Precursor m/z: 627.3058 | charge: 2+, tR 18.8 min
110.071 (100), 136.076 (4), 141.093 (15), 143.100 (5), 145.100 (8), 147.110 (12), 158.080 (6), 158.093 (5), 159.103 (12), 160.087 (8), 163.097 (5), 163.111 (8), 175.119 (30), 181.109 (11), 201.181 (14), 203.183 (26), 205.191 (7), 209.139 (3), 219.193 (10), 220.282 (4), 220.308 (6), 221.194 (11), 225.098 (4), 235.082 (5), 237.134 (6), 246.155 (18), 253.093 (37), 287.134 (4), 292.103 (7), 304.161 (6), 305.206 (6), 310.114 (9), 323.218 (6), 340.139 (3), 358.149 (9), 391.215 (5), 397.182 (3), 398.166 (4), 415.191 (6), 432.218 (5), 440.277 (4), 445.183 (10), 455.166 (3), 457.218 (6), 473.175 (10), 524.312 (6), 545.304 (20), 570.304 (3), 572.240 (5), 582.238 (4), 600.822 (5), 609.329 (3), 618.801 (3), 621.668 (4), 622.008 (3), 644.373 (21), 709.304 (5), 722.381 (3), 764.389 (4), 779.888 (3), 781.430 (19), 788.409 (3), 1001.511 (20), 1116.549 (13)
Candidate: HDGYHVIQER 0.99
Precursor error: +1.7 ppm
Explained intensity: 59%
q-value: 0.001
Organism: Penaeus vannamei
Observed mass: 1252.597 Da
Assigned peaks: 110.071 is imm. H; 253.093 is b2; 175.119 is y1; 644.373 is y5; 545.304 is y4; 1001.511 is y8; 781.430 is y6; 1116.549 is y9; 473.175 is b4; 445.183 is a4; 310.114 is b3; 358.149 is internal GYH; 292.103 is b3-H2O; 457.218 is internal GYHV; 415.191 is y3-NH3; 304.161 is y2; 237.134 is internal HV; 158.093 is y1-NH3; 432.218 is y3; 391.215 is y6++; 235.082 is b2-H2O; 709.304 is b6; 136.076 is imm. Y; 287.134 is y2-NH3; 225.098 is a2; 209.139 is internal HV-CO; 455.166 is b4-H2O

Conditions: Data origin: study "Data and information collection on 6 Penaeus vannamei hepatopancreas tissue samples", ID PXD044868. Taxon: Penaeus vannamei. Sample conditions: material: hepatopancreas; treatment: white spot syndrome virus infection; time: 12 h post infection. Digestion enzyme: trypsin. The mass spectrometer was Q Exactive HF.